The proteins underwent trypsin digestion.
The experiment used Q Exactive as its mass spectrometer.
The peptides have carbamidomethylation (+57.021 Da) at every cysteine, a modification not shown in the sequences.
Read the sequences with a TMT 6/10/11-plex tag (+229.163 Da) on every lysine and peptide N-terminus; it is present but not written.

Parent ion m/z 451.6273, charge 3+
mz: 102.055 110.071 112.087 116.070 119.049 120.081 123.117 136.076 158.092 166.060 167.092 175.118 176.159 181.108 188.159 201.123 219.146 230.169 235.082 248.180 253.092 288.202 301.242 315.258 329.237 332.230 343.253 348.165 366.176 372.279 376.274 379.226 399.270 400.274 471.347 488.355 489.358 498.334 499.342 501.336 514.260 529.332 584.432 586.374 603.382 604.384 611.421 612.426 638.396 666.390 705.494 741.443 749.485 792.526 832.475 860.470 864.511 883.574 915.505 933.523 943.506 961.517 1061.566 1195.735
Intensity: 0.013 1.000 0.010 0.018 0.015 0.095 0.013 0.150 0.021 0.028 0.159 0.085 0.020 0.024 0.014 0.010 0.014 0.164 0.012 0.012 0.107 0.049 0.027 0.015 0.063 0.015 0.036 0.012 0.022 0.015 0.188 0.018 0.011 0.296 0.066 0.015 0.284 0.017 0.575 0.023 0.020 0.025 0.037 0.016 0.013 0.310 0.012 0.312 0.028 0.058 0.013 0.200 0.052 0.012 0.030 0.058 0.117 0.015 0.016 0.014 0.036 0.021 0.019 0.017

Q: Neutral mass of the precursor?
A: 1351.860 Da, found by subtracting 1.00728 from the m/z and multiplying the difference by 3.

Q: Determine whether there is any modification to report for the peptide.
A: Negative.

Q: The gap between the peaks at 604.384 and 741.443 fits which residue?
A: The residue mass of histidine (H) is 137.059, which matches the gap of 137.059.

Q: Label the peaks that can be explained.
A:
mz,ion
376.274,y1
489.358,y2
604.384,y3
741.443,y4
329.237,b1
400.274,b2
499.342,b3
612.426,b4
749.485,b5
864.511,b6
586.374,y3-H2O
301.242,a1
372.279,a2
471.347,a3
584.432,a4
253.092,internal HD
366.176,internal IHD
110.071,imm. H
230.169,intact tag

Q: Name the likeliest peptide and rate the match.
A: VAVIHDLK, 0.99

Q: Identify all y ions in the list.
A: y1, y2, y3 and y4.

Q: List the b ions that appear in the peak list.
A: b1, b2, b3, b4, b5 and b6.

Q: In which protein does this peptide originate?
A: Kinesin motor domain-containing protein (NEMVEDRAFT_v1g167011, A7S6A9), residues 468 to 475.

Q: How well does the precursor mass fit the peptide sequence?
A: Since the calculated m/z is 451.6270, the error works out to +0.6 ppm.